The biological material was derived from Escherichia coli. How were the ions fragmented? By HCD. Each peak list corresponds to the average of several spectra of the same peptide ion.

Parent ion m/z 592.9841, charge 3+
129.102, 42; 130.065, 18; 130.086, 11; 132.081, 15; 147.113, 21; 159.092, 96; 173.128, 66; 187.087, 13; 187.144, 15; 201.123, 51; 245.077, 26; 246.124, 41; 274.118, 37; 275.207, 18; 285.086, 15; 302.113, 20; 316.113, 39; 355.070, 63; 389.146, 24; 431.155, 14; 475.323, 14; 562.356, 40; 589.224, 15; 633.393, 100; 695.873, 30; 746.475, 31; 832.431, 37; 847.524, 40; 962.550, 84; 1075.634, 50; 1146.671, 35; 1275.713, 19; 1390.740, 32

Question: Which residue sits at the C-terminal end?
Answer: Lysine, i.e. K.

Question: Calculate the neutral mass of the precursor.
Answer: By the relation M = (m/z − 1.00728) × 3, M is 1775.930 Da.

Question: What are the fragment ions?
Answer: {"633.39": "y6+", "159.09": "imm. W", "962.55": "y9+", "173.13": "a2+", "201.12": "b2+", "1075.63": "y10+", "129.10": "y1-H2O+", "246.12": "internal SW-CO", "847.52": "y8+", "562.36": "y5+", "316.11": "internal DEA", "832.43": "y15++", "274.12": "internal SW", "1146.67": "y11+", "1390.74": "y13+", "746.48": "y7+", "695.87": "y13++", "245.08": "internal DE", "389.15": "internal SWD", "147.11": "y1+", "302.11": "internal WD", "1275.71": "y12+", "275.21": "y2+", "475.32": "y4+", "431.16": "internal WDE", "130.09": "y1-NH3+"}

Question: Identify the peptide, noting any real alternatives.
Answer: ISWDEALDTIASSLKK
Estimated confidence: 99%

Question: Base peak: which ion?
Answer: The identity of the m/z 633.393 peak is y6+: the last 6 residues (ASSLKK), charge 1+.

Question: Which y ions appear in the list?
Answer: y1, y2, y4, y5, y6, y7, y8, y9, y10, y11, y12, y13 and y15.

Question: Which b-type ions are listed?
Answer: b2.